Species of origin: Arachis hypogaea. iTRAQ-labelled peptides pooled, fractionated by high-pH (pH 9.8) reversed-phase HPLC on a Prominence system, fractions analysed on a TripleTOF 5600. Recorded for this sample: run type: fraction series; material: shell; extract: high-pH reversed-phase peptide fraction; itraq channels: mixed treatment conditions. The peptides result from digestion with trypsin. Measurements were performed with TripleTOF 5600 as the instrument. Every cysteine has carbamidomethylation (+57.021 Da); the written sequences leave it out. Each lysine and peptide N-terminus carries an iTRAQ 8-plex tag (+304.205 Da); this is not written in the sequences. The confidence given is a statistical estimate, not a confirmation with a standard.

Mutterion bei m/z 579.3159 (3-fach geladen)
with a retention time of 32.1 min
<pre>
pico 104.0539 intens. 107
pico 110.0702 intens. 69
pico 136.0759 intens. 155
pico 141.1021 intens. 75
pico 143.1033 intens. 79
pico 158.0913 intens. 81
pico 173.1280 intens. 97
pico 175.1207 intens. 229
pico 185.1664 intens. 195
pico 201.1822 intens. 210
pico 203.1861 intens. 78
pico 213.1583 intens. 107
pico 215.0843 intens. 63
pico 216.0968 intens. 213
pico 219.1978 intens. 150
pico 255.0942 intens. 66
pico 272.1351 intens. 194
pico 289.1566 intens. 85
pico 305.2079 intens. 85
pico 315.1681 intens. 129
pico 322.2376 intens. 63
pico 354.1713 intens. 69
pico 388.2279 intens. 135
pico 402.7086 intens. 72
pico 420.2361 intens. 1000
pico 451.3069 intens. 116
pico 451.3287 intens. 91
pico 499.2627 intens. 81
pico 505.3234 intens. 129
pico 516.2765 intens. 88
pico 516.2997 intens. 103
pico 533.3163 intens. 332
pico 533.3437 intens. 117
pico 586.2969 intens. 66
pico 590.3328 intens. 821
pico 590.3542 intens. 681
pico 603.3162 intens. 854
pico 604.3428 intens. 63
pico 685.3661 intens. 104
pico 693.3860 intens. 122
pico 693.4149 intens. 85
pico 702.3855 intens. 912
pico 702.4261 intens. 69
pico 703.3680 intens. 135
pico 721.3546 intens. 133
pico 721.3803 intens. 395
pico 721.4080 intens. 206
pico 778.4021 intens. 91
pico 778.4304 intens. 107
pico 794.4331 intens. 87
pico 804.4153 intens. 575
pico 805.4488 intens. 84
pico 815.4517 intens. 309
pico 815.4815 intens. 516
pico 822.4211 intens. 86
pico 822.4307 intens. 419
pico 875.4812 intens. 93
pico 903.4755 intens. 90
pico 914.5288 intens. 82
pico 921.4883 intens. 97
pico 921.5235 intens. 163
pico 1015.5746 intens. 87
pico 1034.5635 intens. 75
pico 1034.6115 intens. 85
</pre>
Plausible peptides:
  DLGMTVLVSQVNR, 0.99
Theoretical neutral mass: 1734.9605 Da; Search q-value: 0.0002; Precursor neutral mass: 1734.926 Da; Order taken from the database: none
Ion assignments: 420.2361 b1, 702.3855 y6, 603.3162 y5, 590.3542 b3, 804.4153 b5-H2O, 815.4815 y7, 822.4307 b5, 721.3803 b4, 533.3163 b2, 175.1207 y1, 216.0968 internal SQ, 185.1664 internal VL-CO, 272.1351 y2-NH3, 388.2279 y3, 703.3680 b4-H2O, 315.1681 internal VSQ, 505.3234 a2, 693.3860 a4, 213.1583 internal VL, 104.0539 Imm-M, 685.3661 y6-NH3, 516.2997 y4, 921.4883 b6, 903.4755 b6-H2O, 794.4331 a5, 1015.5746 y9, 305.2079 intact tag, 289.1566 y2, 914.5288 y8, 158.0913 y1-NH3, 499.2627 y4-NH3, 1034.5635 b7, 586.2969 y5-NH3